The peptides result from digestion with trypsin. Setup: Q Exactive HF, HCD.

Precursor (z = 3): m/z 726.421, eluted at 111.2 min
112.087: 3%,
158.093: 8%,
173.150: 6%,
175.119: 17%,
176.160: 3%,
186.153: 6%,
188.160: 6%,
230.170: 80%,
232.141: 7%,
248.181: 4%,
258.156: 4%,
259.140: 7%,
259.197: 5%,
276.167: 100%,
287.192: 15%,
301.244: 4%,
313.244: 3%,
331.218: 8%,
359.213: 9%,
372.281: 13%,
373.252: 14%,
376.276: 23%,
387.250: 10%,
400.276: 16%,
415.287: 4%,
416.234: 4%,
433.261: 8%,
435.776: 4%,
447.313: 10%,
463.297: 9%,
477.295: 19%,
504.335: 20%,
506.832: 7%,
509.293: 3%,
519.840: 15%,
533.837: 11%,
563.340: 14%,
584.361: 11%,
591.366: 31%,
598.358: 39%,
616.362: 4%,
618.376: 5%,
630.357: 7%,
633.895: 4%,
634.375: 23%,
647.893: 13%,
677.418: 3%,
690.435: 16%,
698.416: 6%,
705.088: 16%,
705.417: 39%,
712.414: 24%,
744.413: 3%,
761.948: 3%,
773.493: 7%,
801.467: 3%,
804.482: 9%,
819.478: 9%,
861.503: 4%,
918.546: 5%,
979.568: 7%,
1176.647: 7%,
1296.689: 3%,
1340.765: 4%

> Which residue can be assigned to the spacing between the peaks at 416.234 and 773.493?
The gap comes to 357.259. The residue that fits is lysine (K) with a TMT 6/10/11-plex tag, residue mass 357.258.

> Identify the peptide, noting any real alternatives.
(tmt)-EGK(tmt)PM(ox)IEVEVSGAK(tmt)
ID confidence: 0.99
Not ruled out: none in contention

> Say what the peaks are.
230.170 → tag ion
705.417 → prec-CH4SO 3+ isotope
591.366 → y4
376.276 → y1
504.335 → y3
705.088 → prec-CH4SO 3+
690.435 → y5
387.250 → b3 2+
447.313 → y2
819.478 → y6
359.213 → b1
331.218 → a1
630.357 → b7 2+
773.493 → b3
918.546 → y7
416.234 → b2
1340.765 → b8-H2O
435.776 → b4 2+
509.293 → b5 2+
744.413 → b9 2+
801.467 → y6-H2O

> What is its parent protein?
Heat shock protein 70 (EMIHUDRAFT_442092, R1F8P6), residues 118 to 131 (shared; other genes: 1).

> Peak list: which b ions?
b1, b2, b3, b4, b5, b7 and b9.